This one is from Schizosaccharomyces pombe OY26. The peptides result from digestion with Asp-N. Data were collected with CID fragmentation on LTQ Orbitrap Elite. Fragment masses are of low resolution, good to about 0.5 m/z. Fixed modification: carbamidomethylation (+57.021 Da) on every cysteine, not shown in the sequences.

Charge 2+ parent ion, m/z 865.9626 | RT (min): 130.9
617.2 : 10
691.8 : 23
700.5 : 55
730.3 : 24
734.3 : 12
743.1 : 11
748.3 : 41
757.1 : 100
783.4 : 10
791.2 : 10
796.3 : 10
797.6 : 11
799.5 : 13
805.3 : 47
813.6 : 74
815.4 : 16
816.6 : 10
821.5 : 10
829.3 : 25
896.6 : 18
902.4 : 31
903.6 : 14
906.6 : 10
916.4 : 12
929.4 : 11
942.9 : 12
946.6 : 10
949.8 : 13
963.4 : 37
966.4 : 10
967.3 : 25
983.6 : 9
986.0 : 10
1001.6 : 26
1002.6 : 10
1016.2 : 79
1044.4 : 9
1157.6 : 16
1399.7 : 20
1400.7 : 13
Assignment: DLDDSAIVSKLNQILS
Confidence in the match: 99%
Runners-up: none
Elemental formula: C74H127N19O28 | Calculated mass: 1729.9098 Da | Precursor error: +0.5 ppm | Protein: Acetyl-CoA carboxylase (cut6, P78820) | Neutral mass: 1729.911 Da | Order taken from the database: D1-A6, N12-Q13
Fragment ions: 617.2 -> b_6 | 700.5 -> b_13^2 | 730.3 -> b_7 | 757.1 -> b_14^2 | 813.6 -> b_15^2 | 815.4 -> y_7 | 816.6 -> y_7+i | 829.3 -> b_8 | 902.4 -> y_8 | 903.6 -> y_8+i | 916.4 -> b_9 | 983.6 -> y_9-H2O | 1001.6 -> y_9 | 1002.6 -> y_9+i | 1044.4 -> b_10 | 1157.6 -> b_11 | 1399.7 -> b_13 | 1400.7 -> b_13+i